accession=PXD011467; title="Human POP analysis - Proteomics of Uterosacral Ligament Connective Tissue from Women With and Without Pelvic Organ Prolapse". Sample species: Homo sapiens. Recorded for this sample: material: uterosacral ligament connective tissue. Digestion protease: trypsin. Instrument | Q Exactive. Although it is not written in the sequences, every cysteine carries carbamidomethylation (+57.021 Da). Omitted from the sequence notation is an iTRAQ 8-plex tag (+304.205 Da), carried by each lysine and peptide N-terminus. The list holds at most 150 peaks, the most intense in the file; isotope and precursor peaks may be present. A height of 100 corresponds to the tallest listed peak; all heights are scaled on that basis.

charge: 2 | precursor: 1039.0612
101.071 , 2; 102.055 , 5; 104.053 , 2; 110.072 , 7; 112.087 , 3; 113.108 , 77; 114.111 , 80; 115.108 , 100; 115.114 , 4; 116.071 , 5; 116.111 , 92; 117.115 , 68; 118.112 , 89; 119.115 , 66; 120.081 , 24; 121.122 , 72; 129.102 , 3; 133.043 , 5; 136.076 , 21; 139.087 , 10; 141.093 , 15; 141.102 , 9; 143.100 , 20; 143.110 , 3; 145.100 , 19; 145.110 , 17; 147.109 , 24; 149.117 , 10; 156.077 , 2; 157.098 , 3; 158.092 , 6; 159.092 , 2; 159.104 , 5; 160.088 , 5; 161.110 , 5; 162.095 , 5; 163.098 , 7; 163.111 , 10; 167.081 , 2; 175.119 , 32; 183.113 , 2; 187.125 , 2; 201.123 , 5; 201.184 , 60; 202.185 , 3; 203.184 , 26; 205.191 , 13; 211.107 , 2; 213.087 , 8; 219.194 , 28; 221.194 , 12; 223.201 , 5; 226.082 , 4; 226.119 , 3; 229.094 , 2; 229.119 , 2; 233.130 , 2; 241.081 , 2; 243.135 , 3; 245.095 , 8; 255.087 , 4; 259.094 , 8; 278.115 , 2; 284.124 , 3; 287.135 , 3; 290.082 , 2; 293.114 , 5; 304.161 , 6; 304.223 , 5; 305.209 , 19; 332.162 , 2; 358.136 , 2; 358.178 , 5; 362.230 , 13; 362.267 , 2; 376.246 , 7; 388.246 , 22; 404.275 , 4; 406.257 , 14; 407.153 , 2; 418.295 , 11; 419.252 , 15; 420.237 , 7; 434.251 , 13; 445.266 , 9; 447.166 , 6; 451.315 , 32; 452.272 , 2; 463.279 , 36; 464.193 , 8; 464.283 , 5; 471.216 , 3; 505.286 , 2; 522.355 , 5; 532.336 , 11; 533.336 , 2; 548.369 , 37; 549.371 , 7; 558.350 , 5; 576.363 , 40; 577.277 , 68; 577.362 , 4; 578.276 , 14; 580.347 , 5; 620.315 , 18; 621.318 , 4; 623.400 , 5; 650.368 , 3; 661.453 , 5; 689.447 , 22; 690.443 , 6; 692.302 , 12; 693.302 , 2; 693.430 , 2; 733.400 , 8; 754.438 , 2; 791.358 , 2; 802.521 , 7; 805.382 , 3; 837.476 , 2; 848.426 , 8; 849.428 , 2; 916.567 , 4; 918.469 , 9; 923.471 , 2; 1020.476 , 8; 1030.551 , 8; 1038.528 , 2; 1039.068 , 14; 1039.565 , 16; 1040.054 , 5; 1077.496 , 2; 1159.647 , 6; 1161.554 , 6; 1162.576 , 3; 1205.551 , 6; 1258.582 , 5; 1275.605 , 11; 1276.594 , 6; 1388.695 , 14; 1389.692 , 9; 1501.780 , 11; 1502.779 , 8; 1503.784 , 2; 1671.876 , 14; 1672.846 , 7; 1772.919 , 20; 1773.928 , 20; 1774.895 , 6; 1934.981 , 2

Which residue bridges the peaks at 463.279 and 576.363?
The distance between the peaks is 113.084, which fits the residue mass of leucine or isoleucine (L/I), 113.084.

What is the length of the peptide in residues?
It has 15 residues.

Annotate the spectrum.
y1 (175.12), y2 (304.16), y3 (464.19), y4 (577.28), y5 (692.30), y6 (805.38), y7 (918.47), y9 (1161.55), y10 (1275.61), y11 (1388.70), y12 (1501.78), y14 (1671.88), b1 (406.26), b2 (463.28), b3 (576.36), b4 (689.45), b5 (802.52), b6 (916.57), b8 (1159.65), y1-NH3 (158.09), y2-NH3 (287.14), y3-NH3 (447.17), y10-NH3 (1258.58), b2-H2O (445.27), b3-H2O (558.35), a3 (548.37), a4 (661.45), precursor-NH3 2+ (1030.55), precursor 2+ (1039.07), internal NNE (358.14), internal LNNE (471.22), immonium E (102.06), immonium R-NH3 (112.09), immonium C(cam) (133.04), reporter (113.11), reporter (114.11), reporter (115.11), reporter (115.11), reporter (116.11), reporter (117.12), reporter (118.11), reporter (119.12), reporter (121.12), b2 isotope (464.28), a3 isotope (549.37), b3 isotope (577.36), y4 isotope (578.28), y5 isotope (693.30), precursor 2+ isotope (1039.57), y11 isotope (1389.69), y12 isotope (1502.78), y12 2nd isotope (1503.78)

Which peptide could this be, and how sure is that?
TGIILNNELLDLCER
P(correct): 99%
Not ruled out: -

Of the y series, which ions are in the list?
y1, y2, y3, y4, y5, y6, y7, y9, y10, y11, y12 and y14.

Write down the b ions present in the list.
b1, b2, b3, b4, b5, b6 and b8.

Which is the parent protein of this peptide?
Glutathione hydrolase 5 proenzyme (GGT5, P36269), residues 420 to 434.

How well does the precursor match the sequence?
The deviation from the calculated m/z of 1039.0669 is -5.5 ppm.